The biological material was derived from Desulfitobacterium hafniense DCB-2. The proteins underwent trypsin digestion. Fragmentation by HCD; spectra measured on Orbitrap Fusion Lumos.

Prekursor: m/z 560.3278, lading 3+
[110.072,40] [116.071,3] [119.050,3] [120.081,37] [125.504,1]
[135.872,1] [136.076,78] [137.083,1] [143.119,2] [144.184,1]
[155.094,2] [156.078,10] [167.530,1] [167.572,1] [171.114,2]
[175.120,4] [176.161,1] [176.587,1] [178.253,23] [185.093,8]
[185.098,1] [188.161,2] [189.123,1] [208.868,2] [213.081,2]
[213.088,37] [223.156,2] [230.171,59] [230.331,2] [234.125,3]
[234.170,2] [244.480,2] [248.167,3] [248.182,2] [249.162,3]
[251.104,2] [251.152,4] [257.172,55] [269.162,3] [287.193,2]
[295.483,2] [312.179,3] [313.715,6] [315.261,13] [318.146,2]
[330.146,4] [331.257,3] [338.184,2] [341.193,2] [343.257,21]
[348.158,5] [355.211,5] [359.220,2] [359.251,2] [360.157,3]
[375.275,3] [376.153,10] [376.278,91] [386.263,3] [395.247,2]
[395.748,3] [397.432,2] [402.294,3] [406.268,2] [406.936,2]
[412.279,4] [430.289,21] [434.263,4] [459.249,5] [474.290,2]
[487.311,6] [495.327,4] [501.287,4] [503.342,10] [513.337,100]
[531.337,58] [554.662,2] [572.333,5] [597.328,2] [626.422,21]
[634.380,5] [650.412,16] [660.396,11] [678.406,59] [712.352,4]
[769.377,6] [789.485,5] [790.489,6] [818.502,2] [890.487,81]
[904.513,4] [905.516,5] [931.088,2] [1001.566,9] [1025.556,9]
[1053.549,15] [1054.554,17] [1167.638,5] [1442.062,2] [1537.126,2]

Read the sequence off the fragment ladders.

The 3+ precursor ion, m/z 560.3278, has neutral mass 1677.962 Da.

y fragments, read from the C-terminus, starting with one water and one proton (19.018):
y1 376.278: +357.260 = K(+229.16)
y2 513.337: +137.059 = H
y3 626.422: +113.085 = L/I
y4 789.485: +163.063 = Y
y5 904.513: +115.028 = D
y6 1001.566: +97.053 = P
From the last y ion to the whole peptide (MH+): 677.40 = a stretch of undetermined residues

The b series goes from the N-terminus, and its starting value is a proton (1.007):
b1 343.257: +342.250 = L/I with the terminal +229.16
b2 430.289: +87.032 = S
b3 531.337: +101.048 = T
b4 678.406: +147.069 = F
b6 890.487: +212.081 = a mass that would fit D + P
b7 1053.549: +163.062 = Y
Interval from the last b ion to the full peptide (MH+ less H2O): 607.41 = a stretch of undetermined residues

Calculated mass 1677.950 Da; matched peptide (tmt)-ISTFPDYLHK(tmt). The steps do not tell L from I, so the letters chosen there are not shown by the ladders.

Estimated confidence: almost certain, 99%
Assigned peaks:
110.072 immonium H
120.081 immonium F
136.076 immonium Y
185.093 internal-PD-CO
213.088 internal-PD
223.156 internal-LH-CO
230.171 intact tag
251.152 internal-LH
257.172 y2++
313.715 y3++
315.261 a1+
343.257 b1+
359.251 y1-NH3+
360.157 internal-FPD
376.153 internal-PDY
376.278 y1+
395.247 y4++
402.294 a2+
412.279 b2-H2O+
430.289 b2+
495.327 y2-H2O+
501.287 y6++
503.342 a3+
513.337 y2+
531.337 b3+
626.422 y3+
650.412 a4+
660.396 b4-H2O+
678.406 b4+
789.485 y4+
890.487 b6+
904.513 y5+
905.516 y5+ M+1
1001.566 y6+
1025.556 a7+
1053.549 b7+
1054.554 b7+ M+1